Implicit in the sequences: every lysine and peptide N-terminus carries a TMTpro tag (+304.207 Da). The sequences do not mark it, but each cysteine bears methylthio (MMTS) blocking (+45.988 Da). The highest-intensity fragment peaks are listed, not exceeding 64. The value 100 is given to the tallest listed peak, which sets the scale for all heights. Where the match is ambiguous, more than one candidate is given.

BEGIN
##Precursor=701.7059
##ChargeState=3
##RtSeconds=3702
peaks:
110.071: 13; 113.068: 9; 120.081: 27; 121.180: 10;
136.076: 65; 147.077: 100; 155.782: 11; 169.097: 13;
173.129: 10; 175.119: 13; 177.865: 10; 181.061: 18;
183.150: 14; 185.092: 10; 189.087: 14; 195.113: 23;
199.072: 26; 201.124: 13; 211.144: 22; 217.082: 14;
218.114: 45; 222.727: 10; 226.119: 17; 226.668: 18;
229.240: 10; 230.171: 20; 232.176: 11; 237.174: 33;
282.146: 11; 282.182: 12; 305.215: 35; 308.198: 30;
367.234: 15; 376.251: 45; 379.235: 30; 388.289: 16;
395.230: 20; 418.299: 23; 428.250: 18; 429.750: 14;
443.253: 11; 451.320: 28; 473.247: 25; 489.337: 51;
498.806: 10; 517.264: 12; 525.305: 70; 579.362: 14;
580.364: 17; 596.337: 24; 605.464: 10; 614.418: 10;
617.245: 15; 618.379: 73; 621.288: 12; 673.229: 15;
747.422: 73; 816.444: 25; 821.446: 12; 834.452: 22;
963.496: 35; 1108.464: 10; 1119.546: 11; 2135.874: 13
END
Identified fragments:
147.077,y1
218.114,y2
428.250,y4
525.305,y5
376.251,b1
489.337,b2
618.379,b3
747.422,b4
834.452,b5
963.496,b6
816.444,b5-H2O
1119.546,b8-H2O
282.146,SPP internal
282.182,PLA internal
308.198,PPL internal
379.235,PPLA internal
395.230,ISPP internal
305.215,cleaved tag
Proposed peptide: ALEESESSQLISPPLAQ
Confidence: secure, 99%
Mods: only the fixed ones
Formula: C85[13C]7H152N20[15N]2O33
Precursor error: -5.2 ppm
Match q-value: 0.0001
Species: Homo sapiens
Neutral mass: 2102.096 Da
Cleavage: one end was not made by the enzyme

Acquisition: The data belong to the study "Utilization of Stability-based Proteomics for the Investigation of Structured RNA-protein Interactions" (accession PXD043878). The sample comes from Homo sapiens. Experimental condition: strain: LNCaP; material: nuclear lysate. For digestion, trypsin was used. Instrument and fragmentation method: Orbitrap Exploris 480, HCD.